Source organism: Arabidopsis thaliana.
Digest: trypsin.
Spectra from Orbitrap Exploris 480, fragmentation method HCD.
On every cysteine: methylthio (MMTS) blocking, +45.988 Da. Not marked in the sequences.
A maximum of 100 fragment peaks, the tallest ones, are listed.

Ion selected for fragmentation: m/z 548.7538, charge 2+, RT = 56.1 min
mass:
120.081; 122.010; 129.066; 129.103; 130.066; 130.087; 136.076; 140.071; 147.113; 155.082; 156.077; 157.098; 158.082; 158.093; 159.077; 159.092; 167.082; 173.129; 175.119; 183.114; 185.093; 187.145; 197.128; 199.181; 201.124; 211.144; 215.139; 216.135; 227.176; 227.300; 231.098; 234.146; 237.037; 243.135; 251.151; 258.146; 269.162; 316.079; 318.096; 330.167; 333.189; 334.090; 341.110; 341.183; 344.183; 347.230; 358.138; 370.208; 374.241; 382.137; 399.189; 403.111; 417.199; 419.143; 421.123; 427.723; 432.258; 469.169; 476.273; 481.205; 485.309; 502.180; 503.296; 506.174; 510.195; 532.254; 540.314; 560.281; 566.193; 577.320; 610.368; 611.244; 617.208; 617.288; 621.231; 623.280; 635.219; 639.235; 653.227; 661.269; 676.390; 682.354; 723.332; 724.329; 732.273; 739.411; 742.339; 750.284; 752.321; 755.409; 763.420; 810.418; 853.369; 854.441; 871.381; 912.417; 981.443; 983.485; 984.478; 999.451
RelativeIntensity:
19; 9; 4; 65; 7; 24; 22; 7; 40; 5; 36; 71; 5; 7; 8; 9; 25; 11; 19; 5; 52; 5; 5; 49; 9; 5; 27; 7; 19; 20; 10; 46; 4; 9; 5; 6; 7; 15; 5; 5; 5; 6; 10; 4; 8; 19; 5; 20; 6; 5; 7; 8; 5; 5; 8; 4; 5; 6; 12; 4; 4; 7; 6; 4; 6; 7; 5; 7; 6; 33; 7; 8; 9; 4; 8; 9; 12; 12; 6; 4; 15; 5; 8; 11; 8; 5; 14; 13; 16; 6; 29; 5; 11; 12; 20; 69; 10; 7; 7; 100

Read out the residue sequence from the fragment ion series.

The precursor sits at m/z 548.7538 with charge 2+, so the neutral mass is 1095.493 Da.

y ladder, read from the C-terminal end, beginning with water plus a proton (19.018):
y1 147.113: +128.095 = K
y2 234.146: +87.033 = S
y3 347.230: +113.084 = L/I
y4 476.273: +129.043 = E
y5 577.320: +101.047 = T
y6 676.390: +99.070 = V
y7 763.420: +87.030 = S
y8 912.417: +148.997 = C(+45.99)
y9 999.451: +87.034 = S
The whole peptide (MH+) lies 97.05 above the last y ion, matching P

b ladder, read from the N-terminal end, beginning with a proton (1.007):
b2 185.093: +184.086 = a gap that could be P + S
b3 334.090: +148.997 = C(+45.99)
b4 421.123: +87.033 = S
b? 750.284: +329.161 = an open gap
Last b ion to MH+ minus water: 328.21 = an open gap

Result: PSCSVTEISK, 1095.494 Da (calculated). The ladders do not distinguish L from I.

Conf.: confident
Ion assignments:
129.103  y1-H2O
130.087  y1-NH3
147.113  y1
157.098  a2
167.082  b2-H2O
173.129  VT-CO internal
183.114  VT-H2O internal
185.093  b2
201.124  VT internal
215.139  EI-CO internal
216.135  y2-H2O
231.098  TE internal
234.146  y2
237.037  SC internal
243.135  EI internal
316.079  b3-H2O
330.167  VTE internal
334.090  b3
344.183  TEI internal
347.230  y3
403.111  b4-H2O
417.199  SVTE internal
421.123  b4
476.273  y4
502.180  b5-H2O
577.320  y5
676.390  y6
732.273  b7-H2O
750.284  b7
763.420  y7
912.417  y8
981.443  y9-H2O
999.451  y9